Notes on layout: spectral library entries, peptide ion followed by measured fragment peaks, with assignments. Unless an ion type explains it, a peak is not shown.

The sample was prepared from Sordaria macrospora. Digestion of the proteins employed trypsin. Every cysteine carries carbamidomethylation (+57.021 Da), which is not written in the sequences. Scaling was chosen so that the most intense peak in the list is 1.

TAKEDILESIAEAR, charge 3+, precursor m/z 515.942
[145.097 0.09] [a2]
[157.134 0.21] [IA-28 internal]
[173.092 0.08] [b2]
[173.129 0.23] [SI-28 internal]
[175.119 0.32] [y1]
[185.129 0.11] [IA internal]
[201.123 0.12] [SI internal]
[229.130 0.10] [y2-17]
[240.134 0.06] [KE-18 internal]
[243.134 0.06] [LE internal]
[246.156 0.66] [y2]
[258.145 0.70] [KE internal]
[329.180 0.07] [AKE internal]
[375.199 0.18] [y3]
[446.235 1.00] [y4]
[486.258 0.14] [KEDI internal]
[501.282 0.05] [y9^2+]
[545.259 0.20] [b5]
[559.318 0.24] [y5]
[623.315 0.39] [y11^2+]
[640.330 0.08] [b6-18]
[646.353 0.76] [y6]
[658.340 0.69] [b6]
[757.385 0.27] [y7-18]
[771.427 0.14] [b7]
[775.396 0.49] [y7]
Confidence: 99%